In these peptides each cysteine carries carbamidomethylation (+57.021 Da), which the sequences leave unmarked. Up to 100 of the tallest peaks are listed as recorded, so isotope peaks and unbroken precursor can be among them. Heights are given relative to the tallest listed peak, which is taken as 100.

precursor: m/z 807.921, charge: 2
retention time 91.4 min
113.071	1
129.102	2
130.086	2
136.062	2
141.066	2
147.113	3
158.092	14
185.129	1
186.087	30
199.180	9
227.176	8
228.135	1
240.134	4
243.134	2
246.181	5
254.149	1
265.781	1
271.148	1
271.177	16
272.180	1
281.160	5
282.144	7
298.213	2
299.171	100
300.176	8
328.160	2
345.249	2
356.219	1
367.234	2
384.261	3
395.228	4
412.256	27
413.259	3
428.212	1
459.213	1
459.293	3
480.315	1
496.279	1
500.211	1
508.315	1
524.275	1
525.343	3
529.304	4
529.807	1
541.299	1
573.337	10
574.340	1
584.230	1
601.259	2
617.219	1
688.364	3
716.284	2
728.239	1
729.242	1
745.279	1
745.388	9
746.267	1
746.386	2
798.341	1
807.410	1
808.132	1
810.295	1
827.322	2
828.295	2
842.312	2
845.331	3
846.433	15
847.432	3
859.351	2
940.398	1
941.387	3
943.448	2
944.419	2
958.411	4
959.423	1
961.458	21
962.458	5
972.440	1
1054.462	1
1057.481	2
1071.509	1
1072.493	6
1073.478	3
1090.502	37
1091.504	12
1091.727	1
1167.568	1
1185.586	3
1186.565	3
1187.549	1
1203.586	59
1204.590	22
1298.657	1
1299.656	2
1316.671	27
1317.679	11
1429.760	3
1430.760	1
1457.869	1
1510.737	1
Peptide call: NALIIEDTGDNNVVK
Confidence: high, 99%
Molecular formula: C68H115N19O26
Calculated mass: 1613.8261 Da
Share of listed intensity explained: 87%
Bond coverage: 13 of 14
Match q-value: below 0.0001
From protein: Transcription elongation factor GreA (greA, P64283)
Position in protein: 74-88
Marked peaks: y1-18 (129.10), y1-17 (130.09), y1 (147.11), a2 (158.09), int. AL (185.13), b2 (186.09), int. LI-28 (199.18), int. LI (227.18), int. IE (243.13), y2 (246.18), a3 (271.18), a3+i (272.18), b3-18 (281.16), b3-17 (282.14), int. ALI (298.21), b3 (299.17), b3+i (300.18), int. NNV (328.16), y3 (345.25), int. IIE (356.22), a4 (384.26), b4-17 (395.23), b4 (412.26), b4+i (413.26), y4 (459.29), b5-17 (508.32), b5 (525.34), y5 (573.34), y5+i (574.34), y6 (688.36), y7 (745.39), y7+i (746.39), y8 (846.43), y8+i (847.43), y9-18 (943.45), y9 (961.46), y9+i (962.46), y10-18 (1072.49), y10-17 (1073.48), y10 (1090.50), y10+i (1091.50), y11-18 (1185.59), y11-17 (1186.57), y11 (1203.59), y11+i (1204.59), y12-18 (1298.66), y12 (1316.67), y12+i (1317.68), y13 (1429.76), y13+i (1430.76)

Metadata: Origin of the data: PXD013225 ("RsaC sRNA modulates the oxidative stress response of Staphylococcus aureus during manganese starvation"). Source organism: Staphylococcus aureus. Experimental condition: material: cytoplasmic proteins; method: label-free nanoLC-MS/MS. Proteins were digested with trypsin.